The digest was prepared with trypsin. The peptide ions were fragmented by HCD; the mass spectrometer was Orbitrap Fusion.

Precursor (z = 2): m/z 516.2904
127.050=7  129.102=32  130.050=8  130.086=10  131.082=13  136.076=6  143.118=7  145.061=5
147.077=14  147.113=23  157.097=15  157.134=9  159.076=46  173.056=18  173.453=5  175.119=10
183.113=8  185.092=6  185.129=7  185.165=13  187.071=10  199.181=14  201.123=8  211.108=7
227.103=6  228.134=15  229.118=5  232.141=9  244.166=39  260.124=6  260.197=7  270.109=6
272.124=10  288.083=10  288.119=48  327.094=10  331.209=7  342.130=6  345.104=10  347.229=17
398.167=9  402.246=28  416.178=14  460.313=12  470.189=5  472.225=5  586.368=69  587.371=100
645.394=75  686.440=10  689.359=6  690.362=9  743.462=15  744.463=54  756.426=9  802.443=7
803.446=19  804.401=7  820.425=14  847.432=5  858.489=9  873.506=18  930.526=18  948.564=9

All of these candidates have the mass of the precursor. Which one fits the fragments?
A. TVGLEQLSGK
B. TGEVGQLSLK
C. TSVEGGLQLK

Candidate B, TGEVGQLSLK.

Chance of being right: 99%
Fragment annotation: {"129.102": "y(1)-H2O", "130.086": "y(1)-NH3", "131.082": "a(2)", "147.113": "y(1)", "159.076": "b(2)", "260.124": "a(3)", "260.197": "y(2)", "270.109": "b(3)-H2O", "288.119": "b(3)", "347.229": "y(3)", "460.313": "y(4)", "645.394": "y(6)", "744.463": "y(7)", "873.506": "y(8)", "930.526": "y(9)"}
Probably co-isolated: GDDGVAIAVGR, 2+, precursor 515.27. Ions: b(2) 173.056, y(1) 175.119, y(2) 232.141, b(3) 288.083, y(3) 331.209, b(4) 345.104, y(4) 402.246, y(6) 586.368